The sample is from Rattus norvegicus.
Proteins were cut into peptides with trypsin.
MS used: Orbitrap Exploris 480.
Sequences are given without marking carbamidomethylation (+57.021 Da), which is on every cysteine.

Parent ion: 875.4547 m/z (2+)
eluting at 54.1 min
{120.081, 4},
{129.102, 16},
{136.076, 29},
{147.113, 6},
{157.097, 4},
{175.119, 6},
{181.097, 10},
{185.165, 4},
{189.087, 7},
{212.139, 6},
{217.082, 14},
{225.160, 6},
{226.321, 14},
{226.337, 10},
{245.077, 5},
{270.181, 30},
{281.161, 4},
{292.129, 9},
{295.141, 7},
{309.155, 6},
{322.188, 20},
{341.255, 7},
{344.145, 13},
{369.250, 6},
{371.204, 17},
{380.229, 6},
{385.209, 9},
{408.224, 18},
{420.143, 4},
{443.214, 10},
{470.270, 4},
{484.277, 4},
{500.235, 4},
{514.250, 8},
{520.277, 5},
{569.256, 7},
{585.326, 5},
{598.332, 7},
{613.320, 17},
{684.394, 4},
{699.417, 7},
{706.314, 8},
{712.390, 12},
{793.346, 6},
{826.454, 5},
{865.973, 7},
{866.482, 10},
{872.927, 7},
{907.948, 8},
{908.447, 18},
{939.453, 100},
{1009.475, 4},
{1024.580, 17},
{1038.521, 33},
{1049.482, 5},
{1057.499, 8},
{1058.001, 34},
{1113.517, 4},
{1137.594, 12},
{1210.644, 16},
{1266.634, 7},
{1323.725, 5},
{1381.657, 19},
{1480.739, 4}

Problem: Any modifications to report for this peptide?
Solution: Modifications to report: none.

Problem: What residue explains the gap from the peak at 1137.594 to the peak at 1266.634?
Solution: A residue mass of 129.043, that of glutamate (E), matches the observed gap of 129.040.

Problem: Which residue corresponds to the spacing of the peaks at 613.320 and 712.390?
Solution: The match is valine (V): gap 99.070, residue mass 99.068.

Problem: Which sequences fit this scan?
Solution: VGLVDEVVPEDQVHSK (secure)

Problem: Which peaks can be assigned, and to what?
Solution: 129.102 = a_2, 147.113 = y_1, 157.097 = b_2, 217.082 = internal-DE-CO, 245.077 = internal-DE, 270.181 = b_3, 341.255 = a_4, 344.145 = internal-VDE, 369.250 = b_4, 371.204 = y_3, 385.209 = internal-GLVD, 443.214 = internal-VDEV, 470.270 = y_4, 484.277 = b_5, 569.256 = internal-PEDQV, 585.326 = a_6, 598.332 = y_5, 613.320 = b_6, 684.394 = a_7, 706.314 = internal-PEDQVH, 712.390 = b_7, 939.453 = y_8, 1038.521 = y_9, 1137.594 = y_10, 1266.634 = y_11, 1381.657 = y_12, 1480.739 = y_13